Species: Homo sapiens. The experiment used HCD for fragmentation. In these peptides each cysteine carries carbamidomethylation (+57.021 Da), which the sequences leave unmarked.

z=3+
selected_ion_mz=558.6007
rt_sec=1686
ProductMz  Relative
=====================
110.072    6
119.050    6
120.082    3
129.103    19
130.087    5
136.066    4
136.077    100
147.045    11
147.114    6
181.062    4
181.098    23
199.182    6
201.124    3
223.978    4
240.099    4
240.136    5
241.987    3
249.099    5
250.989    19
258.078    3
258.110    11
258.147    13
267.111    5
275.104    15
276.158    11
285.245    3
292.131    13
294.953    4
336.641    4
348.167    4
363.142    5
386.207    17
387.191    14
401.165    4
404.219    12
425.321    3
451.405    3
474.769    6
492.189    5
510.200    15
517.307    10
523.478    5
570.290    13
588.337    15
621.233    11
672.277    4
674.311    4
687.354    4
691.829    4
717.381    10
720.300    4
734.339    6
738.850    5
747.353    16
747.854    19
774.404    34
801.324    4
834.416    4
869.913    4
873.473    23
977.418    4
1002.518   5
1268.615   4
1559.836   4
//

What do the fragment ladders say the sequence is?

Precursor (3+) at m/z 558.6007: neutral mass 1672.780 Da.

y ladder (C-terminus first), start = water + proton (19.018):
y1 147.114: +128.096 = K
y2 276.158: +129.044 = E
y3 404.219: +128.061 = Q
y4 517.307: +113.088 = L/I
y5 588.337: +71.030 = A
y6 717.381: +129.044 = E
y7 774.404: +57.023 = G
y8 873.473: +99.069 = V
y9 1002.518: +129.045 = E
y11 1268.615: +266.097 = a gap that could be E + H
Step from the last y ion to MH+: 405.17 = a stretch of undetermined residues

In the b series, reading runs from the N-terminus and begins at a proton (1.007):
b2 292.131: +291.124 = a gap that could be Q + Y
b? 672.277: +380.146 = a stretch of undetermined residues
b? 801.324: +129.047 = E

Joining the ladders at b 292.131 and y 1268.615: 114.05 = N

These singly charged ions give only part of the sequence: {291.124}N{266.097}EVGEALQEK. I and L are not distinguished.

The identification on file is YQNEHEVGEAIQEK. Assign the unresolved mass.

The gap of 291.124 is YQ, calculated 291.122.
The gap of 266.097 is EH, calculated 266.102.
Whole peptide: calculated 1672.769 Da, measured 1672.780.

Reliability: secure, 99%
What each peak is:
147.11: y1
276.16: y2
404.22: y3
517.31: y4
588.34: y5
717.38: y6
774.40: y7
873.47: y8
1002.52: y9
570.29: y10++
1268.62: y11
691.83: y12++
292.13: b2
672.28: b5
336.64: b5++
801.32: b6
401.17: b6++
129.10: y1-H2O
130.09: y1-NH3
258.15: y2-H2O
386.21: y3-H2O
387.19: y3-NH3
747.35: y13-NH3++
275.10: b2-NH3
240.10: internal QE-H2O
249.10: internal EH-H2O
258.11: internal QE
267.11: internal EH
510.20: internal NEHE
110.07: imm. H
136.08: imm. Y
747.85: y13-NH3++ iso1